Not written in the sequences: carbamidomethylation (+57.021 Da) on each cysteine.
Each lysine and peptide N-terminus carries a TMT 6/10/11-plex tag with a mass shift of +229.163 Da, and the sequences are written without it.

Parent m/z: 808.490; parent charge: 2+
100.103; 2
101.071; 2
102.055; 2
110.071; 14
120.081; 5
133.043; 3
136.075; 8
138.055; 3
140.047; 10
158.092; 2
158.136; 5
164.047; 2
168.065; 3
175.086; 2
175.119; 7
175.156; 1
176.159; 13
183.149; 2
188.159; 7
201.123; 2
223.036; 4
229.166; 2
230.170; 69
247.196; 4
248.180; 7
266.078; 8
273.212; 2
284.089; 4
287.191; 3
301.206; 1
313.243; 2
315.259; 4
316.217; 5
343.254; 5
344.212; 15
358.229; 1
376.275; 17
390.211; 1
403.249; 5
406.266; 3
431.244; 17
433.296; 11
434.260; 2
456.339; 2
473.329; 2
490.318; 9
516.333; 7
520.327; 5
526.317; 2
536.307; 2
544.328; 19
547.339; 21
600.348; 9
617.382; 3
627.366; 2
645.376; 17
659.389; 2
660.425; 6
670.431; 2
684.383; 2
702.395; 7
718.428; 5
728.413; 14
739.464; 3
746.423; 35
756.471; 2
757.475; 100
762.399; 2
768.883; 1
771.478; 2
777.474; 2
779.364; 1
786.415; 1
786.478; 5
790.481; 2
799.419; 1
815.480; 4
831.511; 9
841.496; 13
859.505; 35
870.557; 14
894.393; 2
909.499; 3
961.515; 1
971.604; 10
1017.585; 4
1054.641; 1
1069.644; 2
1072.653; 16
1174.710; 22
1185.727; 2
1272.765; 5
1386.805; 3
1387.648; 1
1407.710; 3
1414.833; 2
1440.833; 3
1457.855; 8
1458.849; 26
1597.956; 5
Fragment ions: 201.123 = int(SL), 230.170 = whole tag, 316.217 = a1, 344.212 = b1, 376.275 = y1, 403.249 = a2, 431.244 = b2, 433.296 = y2, 490.318 = y3, 516.333 = a3, 526.317 = b3-18, 544.328 = b3, 547.339 = y4, 617.382 = a4, 627.366 = b4-18, 645.376 = b4, 660.425 = y5, 718.428 = a5, 728.413 = b5-18, 746.423 = b5, 757.475 = y6, 831.511 = a6, 841.496 = b6-18, 859.505 = b6, 870.557 = y7, 971.604 = y8, 1054.641 = y9-18, 1069.644 = b8, 1072.653 = y9, 1185.727 = y10, 1272.765 = y11
Candidates, best first: {"NSLTTLPLGGGK": "99%"}
Modified residues: only the fixed ones | Calculated mass: 1614.9711 Da | Intensity explained: 63% | Cleavages seen: 11 of 11 | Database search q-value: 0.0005 | From protein: Glutamate dehydrogenase (NEMVEDRAFT_v1g227888, A7RFX2) | Protein's organism: Nematostella vectensis

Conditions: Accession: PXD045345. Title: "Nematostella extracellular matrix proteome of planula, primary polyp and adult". Sample from Nematostella vectensis. Conditions of this sample: material: decellularized mesoglea (extracellular matrix). For digestion, trypsin was used. The mass spectrometer was Q Exactive.